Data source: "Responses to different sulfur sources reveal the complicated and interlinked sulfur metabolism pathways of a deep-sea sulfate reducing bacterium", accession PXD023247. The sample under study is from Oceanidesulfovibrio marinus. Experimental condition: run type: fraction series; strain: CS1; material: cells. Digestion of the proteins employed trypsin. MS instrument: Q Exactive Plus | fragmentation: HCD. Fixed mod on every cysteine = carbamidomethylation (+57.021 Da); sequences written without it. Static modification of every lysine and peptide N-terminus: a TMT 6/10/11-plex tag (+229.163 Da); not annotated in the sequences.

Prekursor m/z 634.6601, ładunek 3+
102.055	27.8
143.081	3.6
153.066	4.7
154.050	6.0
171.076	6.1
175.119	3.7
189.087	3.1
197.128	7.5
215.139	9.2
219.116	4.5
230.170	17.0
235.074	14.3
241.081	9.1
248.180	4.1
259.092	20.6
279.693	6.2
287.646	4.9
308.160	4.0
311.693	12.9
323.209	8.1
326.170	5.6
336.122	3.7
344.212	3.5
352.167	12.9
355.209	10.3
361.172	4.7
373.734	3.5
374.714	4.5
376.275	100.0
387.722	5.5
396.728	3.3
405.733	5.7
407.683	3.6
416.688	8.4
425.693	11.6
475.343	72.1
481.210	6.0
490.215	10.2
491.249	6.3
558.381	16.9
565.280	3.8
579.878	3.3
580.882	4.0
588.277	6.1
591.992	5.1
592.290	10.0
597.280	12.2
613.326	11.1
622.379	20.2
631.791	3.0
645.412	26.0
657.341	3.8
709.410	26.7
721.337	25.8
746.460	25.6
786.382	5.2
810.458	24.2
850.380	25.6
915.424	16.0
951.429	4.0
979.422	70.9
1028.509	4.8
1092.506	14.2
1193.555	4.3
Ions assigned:
* 376.275 = y1 +K
* 475.343 = y2 +V
* 622.379 = y3 +M(ox)
* 311.693 = y3²⁺
* 709.410 = y4 +S
* 355.209 = y4²⁺
* 810.458 = y5 +T
* 405.733 = y5²⁺
* 344.212 = b1 +N
* 491.249 = b2 +M(ox)
* 592.290 = b3 +T
* 721.337 = b4 +E
* 850.380 = b5 +E
* 979.422 = b6 +E
* 1092.506 = b7 +I
* 1193.555 = b8 +T
* 558.381 = y3-CH4SO
* 279.693 = y3-CH4SO²⁺
* 645.412 = y4-CH4SO
* 323.209 = y4-CH4SO²⁺
* 746.460 = y5-CH4SO
* 373.734 = y5-CH4SO²⁺
* 396.728 = y5-H2O²⁺
* 657.341 = b4-CH4SO
* 786.382 = b5-CH4SO
* 915.424 = b6-CH4SO
* 1028.509 = b7-CH4SO
* 951.429 = a6
* 613.326 = parent-CH4SO³⁺
* 171.076 = internal-TS-H2O
* 189.087 = internal-TS
* 197.128 = internal-IT-H2O
* 215.139 = internal-IT
* 235.074 = internal-SM(ox)
* 241.081 = internal-EE-H2O
* 259.092 = internal-EE
* 336.122 = internal-TSM(ox)
* 102.055 = Imm-E
* 230.170 = intact tag
Plausible peptides: {"NM(ox)TEEEITSM(ox)VK": "99%"}
Mods: oxidation on M2 and oxidation on M10
Theoretical neutral mass: 1900.9528 Da
Share of listed intensity explained: 82%
Bonds covered: 11 of 11
Protein match: Transcriptional regulator (DQK91_08620, A0A6P1ZL39)
Location: 20-31
Species: Oceanidesulfovibrio marinus